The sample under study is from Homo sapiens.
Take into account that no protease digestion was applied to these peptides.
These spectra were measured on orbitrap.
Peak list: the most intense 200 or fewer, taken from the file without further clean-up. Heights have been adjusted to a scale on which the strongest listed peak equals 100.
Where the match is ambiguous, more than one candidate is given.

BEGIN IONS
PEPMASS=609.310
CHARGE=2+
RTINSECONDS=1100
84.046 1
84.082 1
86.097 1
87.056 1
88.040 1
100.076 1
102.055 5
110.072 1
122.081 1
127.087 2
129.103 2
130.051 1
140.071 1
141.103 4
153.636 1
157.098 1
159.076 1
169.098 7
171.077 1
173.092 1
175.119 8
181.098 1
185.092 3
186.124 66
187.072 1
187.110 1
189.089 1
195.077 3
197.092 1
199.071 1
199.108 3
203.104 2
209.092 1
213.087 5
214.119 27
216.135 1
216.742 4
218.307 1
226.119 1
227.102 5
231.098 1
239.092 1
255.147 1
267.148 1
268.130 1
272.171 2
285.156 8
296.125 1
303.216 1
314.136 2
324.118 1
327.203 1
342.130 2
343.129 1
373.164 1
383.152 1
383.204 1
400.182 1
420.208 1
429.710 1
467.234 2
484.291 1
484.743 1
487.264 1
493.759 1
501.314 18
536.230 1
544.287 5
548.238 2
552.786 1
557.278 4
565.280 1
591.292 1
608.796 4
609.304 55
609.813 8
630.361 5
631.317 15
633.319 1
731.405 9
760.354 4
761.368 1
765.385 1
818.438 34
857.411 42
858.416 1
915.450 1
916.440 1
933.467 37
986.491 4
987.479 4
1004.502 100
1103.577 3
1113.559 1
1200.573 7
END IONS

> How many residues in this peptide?
It contains 11 residues.

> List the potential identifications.
NVADSTEPTKR
Conf.: high

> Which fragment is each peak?
1004.502 y9; 186.124 a2; 933.467 y8; 818.438 y7; 214.119 b2; 501.314 y4; 731.405 y6; 175.119 y1; 285.156 b3; 630.361 y5; 102.055 imm(E); 213.087 TE-H2O internal; 227.102 EP internal; 986.491 y9-H2O; 987.479 y9-NH3; 199.108 PT internal; 1103.577 y10; 203.104 TE-CO internal; 467.234 y8++; 88.040 imm(D); 209.092 EP-H2O internal; 268.130 b3-NH3; 327.203 PTK internal; 915.450 y8-H2O; 916.440 y8-NH3; 400.182 b4; 197.092 b2-NH3; 84.046 imm(E-H2O); 231.098 TE internal; 303.216 y2; 383.152 b4-NH3; 159.076 AD-CO internal; 187.072 AD internal; 267.148 b3-H2O; 484.291 y4-NH3; 189.089 ST internal; 84.082 imm(K-NH3); 171.077 ST-H2O internal; 87.056 a1; 181.098 PT-H2O internal

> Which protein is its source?
UDP-N-acetylglucosamine--peptide N-acetylglucosaminyltransferase 110 kDa subunit (OGT, O15294), residues 7 to 17.

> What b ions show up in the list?
b2, b3 and b4.

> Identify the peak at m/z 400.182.
At m/z 400.182 the ion is b4, which denotes the first 4 residues (NVAD), charge 1+.

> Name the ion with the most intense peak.
You are looking at y9 at m/z 1004.502, which corresponds to the last 9 residues (ADSTEPTKR), charge 1+.